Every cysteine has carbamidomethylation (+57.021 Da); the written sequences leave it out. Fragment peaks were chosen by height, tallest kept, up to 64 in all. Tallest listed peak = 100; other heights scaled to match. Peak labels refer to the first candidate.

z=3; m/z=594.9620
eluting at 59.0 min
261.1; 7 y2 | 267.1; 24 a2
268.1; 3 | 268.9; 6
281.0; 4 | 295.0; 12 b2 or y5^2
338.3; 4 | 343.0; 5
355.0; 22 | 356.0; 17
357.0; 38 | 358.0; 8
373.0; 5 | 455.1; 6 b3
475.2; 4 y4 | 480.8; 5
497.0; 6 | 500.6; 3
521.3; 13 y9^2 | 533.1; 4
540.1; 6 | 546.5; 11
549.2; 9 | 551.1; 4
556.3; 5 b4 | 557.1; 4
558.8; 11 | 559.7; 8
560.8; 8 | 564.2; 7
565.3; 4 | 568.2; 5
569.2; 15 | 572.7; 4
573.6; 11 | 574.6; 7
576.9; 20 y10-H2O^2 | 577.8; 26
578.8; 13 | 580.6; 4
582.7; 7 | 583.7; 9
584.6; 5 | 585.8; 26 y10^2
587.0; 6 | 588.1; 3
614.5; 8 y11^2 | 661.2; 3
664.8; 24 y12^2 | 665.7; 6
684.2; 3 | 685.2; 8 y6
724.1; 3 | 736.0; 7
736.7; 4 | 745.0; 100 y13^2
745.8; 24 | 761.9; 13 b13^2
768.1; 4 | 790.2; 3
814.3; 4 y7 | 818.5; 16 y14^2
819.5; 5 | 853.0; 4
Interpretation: FFCTGEVKEPIVN(deam)NK
Certainty: very likely, 95%
Other candidates: nothing close
Explained intensity: 43%
Cleavages seen: 10 of 14
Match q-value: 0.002
Measured neutral mass: 1781.864 Da
Stretches of unproven order: V7-K8, P10-I11, V12-N13, N14-K15

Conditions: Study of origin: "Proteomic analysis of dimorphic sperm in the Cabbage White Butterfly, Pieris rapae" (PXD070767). The sample under study is from Pieris rapae rapae. Digestion protease: trypsin. Measured on Orbitrap Fusion Lumos (CID). MS2 resolution: low (0.5 m/z tolerance).